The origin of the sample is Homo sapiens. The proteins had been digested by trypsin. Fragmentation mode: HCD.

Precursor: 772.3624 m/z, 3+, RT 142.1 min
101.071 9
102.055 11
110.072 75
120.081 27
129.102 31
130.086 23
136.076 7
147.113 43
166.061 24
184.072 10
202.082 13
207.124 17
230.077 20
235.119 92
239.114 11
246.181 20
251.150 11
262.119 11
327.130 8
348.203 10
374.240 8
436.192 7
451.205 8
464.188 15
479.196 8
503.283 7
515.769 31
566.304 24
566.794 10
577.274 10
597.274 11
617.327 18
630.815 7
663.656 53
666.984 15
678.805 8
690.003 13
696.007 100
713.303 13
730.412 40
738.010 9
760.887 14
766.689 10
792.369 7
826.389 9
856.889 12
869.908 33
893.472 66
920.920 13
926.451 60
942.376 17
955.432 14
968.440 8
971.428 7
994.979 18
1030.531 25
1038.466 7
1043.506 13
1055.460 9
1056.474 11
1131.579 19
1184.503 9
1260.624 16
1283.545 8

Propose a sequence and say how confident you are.
NDPHLCDFIETHYLNEQVK
Estimated confidence: 0.99

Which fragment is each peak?
y1 +K 147.113, y2 +V 246.181, y3 +Q 374.240, y4 +E 503.283, y5 +N 617.327, y6 +L 730.412, y7 +Y 893.472, y8 +H 1030.531, y8++ 515.769, y9 +T 1131.579, y10 +E 1260.624, y10++ 630.815, y12++ +FI 760.887, y14++ +CD 869.908, y15++ +L 926.451, y16++ +H 994.979, y16+++ 663.656, y17++ +P 1043.506, y17+++ 696.007, b2 +ND 230.077, b3 +P 327.130, b4 +H 464.188, b5 +L 577.274, b8 +CDF 942.376, b9 +I 1055.460, b10 +E 1184.503, b16++ 971.428, y1-H2O 129.102, y1-NH3 130.086, a2 202.082, a4 436.192, parent-NH3+++ 766.689, PH-CO internal 207.124, PH internal 235.119, TH internal 239.114, HL internal 251.150, PHL internal 348.203, LCDF internal 479.196, PHLCDF internal 713.303, imm(Q) 101.071, imm(E) 102.055, imm(H) 110.072, imm(F) 120.081, imm(Y) 136.076